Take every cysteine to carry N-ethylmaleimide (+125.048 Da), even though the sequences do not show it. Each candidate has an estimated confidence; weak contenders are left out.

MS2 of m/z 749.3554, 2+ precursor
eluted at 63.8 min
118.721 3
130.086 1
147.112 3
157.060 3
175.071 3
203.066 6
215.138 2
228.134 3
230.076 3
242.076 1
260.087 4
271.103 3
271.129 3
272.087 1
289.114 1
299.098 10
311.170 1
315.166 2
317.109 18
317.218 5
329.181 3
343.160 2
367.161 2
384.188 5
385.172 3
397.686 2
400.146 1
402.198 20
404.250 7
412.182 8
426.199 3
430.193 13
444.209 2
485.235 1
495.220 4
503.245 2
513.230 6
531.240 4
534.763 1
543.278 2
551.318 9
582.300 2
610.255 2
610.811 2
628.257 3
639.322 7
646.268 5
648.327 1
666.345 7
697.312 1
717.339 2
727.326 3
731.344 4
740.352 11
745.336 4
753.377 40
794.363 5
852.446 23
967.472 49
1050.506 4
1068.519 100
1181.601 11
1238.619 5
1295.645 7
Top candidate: SDGGLTDVSDFSGLK [99%]
Modifications: none
Calculated mass: 1496.6995 Da
Share of listed intensity explained: 89%
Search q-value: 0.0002
Observed mass: 1496.696 Da
Order not shown by the fragments: S1-D2, G13-L14
Labelled peaks: y1 (147.112), y3 (317.218), y4 (404.250), y5 (551.318), y6 (666.345), y7 (753.377), y8 (852.446), y9 (967.472), y10 (1068.519), y10++ (534.763), y11 (1181.601), y12 (1238.619), y13 (1295.645), y13++ (648.327), b2 (203.066), b3 (260.087), b4 (317.109), b5 (430.193), b6 (531.240), b7 (646.268), b8 (745.336), y1-NH3 (130.086), y10-H2O (1050.506), y11-H2O++ (582.300), y12-H2O++ (610.811), y13-H2O++ (639.322), b3-H2O (242.076), b4-H2O (299.098), b5-H2O (412.182), b6-H2O (513.230), b7-H2O (628.257), b8-H2O (727.326), a2 (175.071), a4 (289.114), a5 (402.198), a6 (503.245), a8 (717.339), parent-H2O++ (740.352), internal LT (215.138), internal GGL (228.134), internal DGG (230.076), internal GGLT (329.181), internal DGGL (343.160)

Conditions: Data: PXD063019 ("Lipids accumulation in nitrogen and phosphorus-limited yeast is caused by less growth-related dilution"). The study's record names Yarrowia lipolytica and Rhodotorula toruloides. Conditions of this sample: strain: IFO0880; material: cells; method: label-free data-dependent acquisition, Orbitrap Fusion Lumos. Protein digestion was performed with trypsin. MS/MS fragmentation: HCD.